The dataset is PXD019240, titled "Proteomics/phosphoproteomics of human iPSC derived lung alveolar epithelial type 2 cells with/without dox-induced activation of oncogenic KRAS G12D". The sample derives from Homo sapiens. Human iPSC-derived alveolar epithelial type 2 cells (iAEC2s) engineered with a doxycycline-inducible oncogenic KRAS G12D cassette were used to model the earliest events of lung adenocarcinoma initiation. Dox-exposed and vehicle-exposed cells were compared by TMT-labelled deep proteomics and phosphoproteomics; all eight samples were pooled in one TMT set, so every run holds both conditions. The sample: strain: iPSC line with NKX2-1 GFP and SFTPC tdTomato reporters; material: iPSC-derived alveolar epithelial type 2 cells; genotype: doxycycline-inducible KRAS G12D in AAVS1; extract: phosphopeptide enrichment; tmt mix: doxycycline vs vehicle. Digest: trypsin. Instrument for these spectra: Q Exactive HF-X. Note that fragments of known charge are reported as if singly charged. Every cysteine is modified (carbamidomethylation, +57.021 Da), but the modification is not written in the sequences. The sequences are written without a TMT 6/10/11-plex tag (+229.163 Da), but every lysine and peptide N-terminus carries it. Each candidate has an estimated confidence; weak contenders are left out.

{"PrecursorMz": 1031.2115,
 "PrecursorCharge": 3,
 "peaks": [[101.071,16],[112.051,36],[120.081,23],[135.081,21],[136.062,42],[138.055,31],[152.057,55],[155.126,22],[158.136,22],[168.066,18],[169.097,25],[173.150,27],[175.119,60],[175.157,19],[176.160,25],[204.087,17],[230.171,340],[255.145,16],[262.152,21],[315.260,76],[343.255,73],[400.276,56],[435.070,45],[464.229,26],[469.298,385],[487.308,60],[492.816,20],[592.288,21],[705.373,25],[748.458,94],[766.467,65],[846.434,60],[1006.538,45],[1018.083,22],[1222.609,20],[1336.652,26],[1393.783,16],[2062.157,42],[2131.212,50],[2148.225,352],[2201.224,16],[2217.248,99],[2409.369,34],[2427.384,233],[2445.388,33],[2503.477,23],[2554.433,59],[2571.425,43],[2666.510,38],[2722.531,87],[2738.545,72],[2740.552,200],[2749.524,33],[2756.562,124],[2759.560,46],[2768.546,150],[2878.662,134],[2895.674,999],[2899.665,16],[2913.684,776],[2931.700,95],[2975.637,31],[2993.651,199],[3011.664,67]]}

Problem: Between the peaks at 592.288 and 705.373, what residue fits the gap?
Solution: Observed 113.085, residue mass 113.084, matched to leucine or isoleucine (L/I).

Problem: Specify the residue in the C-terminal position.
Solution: Arginine, written R.

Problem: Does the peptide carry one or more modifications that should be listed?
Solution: Yes. Present: phosphorylation on S3 and phosphorylation on S6.

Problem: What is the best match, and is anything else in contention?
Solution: IGS[Phospho]PLS[Phospho]PKKNSETSILQAMSR
Certainty: 99%

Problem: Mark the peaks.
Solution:
101.071 → immonium Q
175.119 → y1+
230.171 → whole tag
262.152 → y2+
315.260 → a1+
343.255 → b1+
400.276 → b2+
464.229 → y4+
469.298 → b3-H3PO4+
592.288 → y5+
705.373 → y6+
846.434 → b6-H3PO4+
1006.538 → y9+
1222.609 → y11+
1336.652 → y12+
2131.212 → y15-NH3+
2148.225 → y15+
2217.248 → y16-H3PO4+
2427.384 → y18-H3PO4+

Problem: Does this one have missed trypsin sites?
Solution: The count is 2, after K8 and K9.

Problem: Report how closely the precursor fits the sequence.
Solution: Theory gives m/z 1031.2126; the error is then -1.0 ppm.